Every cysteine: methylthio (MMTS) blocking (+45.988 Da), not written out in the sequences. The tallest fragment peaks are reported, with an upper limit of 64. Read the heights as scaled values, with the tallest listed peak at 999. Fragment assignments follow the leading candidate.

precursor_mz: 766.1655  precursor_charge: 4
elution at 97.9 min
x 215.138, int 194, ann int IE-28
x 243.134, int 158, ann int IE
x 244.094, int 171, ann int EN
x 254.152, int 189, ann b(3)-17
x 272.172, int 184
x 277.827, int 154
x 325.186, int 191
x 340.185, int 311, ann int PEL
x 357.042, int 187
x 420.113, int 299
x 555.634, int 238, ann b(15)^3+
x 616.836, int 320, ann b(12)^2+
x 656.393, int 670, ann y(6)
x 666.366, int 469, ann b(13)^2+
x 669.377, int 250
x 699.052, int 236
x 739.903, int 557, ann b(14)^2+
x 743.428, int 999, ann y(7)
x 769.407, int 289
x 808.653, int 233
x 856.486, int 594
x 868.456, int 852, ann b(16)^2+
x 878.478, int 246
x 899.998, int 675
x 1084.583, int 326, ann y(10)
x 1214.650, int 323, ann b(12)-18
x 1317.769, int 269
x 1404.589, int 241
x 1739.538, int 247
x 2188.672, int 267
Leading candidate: AAKPKPEGPVEQVFWAIENNLSPELIGK (fairly high, 90%)
Mods: none | Elemental formula: C141H221N35O41 | Mass error: +1.5 ppm | Intensity explained: 56% | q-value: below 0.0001 | Protein: Hydroxysteroid dehydrogenase-like protein 2 (LOC103514840, A0A1S4EIB5) | Residues: 310-337 | Species: Diaphorina citri | Measured neutral mass: 3060.633 Da | Order not fixed by the main ion series: A1-Q12, I17-E18, N19-L21, P23-K28

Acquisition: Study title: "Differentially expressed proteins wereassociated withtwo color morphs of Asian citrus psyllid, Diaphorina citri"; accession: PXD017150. The sample derives from Diaphorina citri. Cleaved with trypsin. For these measurements the instrument was Q Exactive.